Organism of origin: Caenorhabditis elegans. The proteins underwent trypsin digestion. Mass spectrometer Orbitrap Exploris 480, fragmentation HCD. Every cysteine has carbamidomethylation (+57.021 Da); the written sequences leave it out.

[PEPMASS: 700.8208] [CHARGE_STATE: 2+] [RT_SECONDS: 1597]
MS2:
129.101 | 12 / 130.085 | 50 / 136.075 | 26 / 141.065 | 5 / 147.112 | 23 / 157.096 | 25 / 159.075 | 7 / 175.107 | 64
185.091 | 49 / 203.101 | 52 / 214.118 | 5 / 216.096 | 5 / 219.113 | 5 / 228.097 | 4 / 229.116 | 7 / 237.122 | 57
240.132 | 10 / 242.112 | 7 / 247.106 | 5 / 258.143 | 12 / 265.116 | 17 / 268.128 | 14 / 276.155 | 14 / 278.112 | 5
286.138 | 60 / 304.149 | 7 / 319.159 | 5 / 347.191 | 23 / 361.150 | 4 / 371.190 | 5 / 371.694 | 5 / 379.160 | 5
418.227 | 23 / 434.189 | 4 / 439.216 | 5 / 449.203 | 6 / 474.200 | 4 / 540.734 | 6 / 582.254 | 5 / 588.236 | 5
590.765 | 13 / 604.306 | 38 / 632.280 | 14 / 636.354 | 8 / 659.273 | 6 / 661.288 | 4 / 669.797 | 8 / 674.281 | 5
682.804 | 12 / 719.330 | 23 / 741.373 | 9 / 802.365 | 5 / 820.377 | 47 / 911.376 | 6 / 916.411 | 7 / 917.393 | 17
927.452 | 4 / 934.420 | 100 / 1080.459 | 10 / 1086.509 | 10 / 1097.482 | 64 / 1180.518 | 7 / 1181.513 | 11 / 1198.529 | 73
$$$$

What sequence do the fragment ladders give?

Precursor m/z 700.8208, charge 2+, neutral mass 1399.627 Da.

y ladder (C-terminus first), start = water + proton (19.018):
y1 147.112: +128.094 = K
y2 276.155: +129.043 = E
y3 347.191: +71.036 = A
y4 418.227: +71.036 = A
y5 604.306: +186.079 = W
y6 719.330: +115.024 = D
y7 820.377: +101.047 = T
y8 934.420: +114.043 = N
y9 1097.482: +163.062 = Y
y10 1198.529: +101.047 = T
From the last y ion to the whole peptide (MH+): 202.11 = maybe T + T

From a start of one proton (1.007), the b ions read from the N-terminal end:
b2 203.101: +202.094 = a mass that would fit A + M, or T + T
b3 304.149: +101.048 = T

Together the steps give [202.094 Da]TYNTDWAAEK, with each open stretch written as its mass.

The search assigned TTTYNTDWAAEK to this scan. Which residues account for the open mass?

202.094 = TT (calculated 202.095)
The peptide's calculated mass is 1399.626 Da.

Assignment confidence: near certain, 99%
Matched peaks:
m/z 129.10: y1-H2O
m/z 130.09: y1-NH3
m/z 136.08: imm. Y
m/z 147.11: y1
m/z 175.11: a2
m/z 185.09: b2-H2O
m/z 203.10: b2
m/z 216.10: int. NT
m/z 237.12: int. TY-CO
m/z 247.11: int. TY-H2O
m/z 258.14: y2-H2O
m/z 265.12: int. TY
m/z 276.16: y2
m/z 278.11: int. YN
m/z 286.14: b3-H2O
m/z 304.15: b3
m/z 347.19: y3
m/z 361.15: int. TYN-H2O
m/z 379.16: int. TYN
m/z 418.23: y4
m/z 449.20: b4-H2O
m/z 540.73: y9-NH3²⁺
m/z 590.77: y10-H2O²⁺
m/z 604.31: y5
m/z 719.33: y6
m/z 802.37: y7-H2O
m/z 820.38: y7
m/z 916.41: y8-H2O
m/z 917.39: y8-NH3
m/z 934.42: y8
m/z 1080.46: y9-NH3
m/z 1097.48: y9
m/z 1180.52: y10-H2O
m/z 1181.51: y10-NH3
m/z 1198.53: y10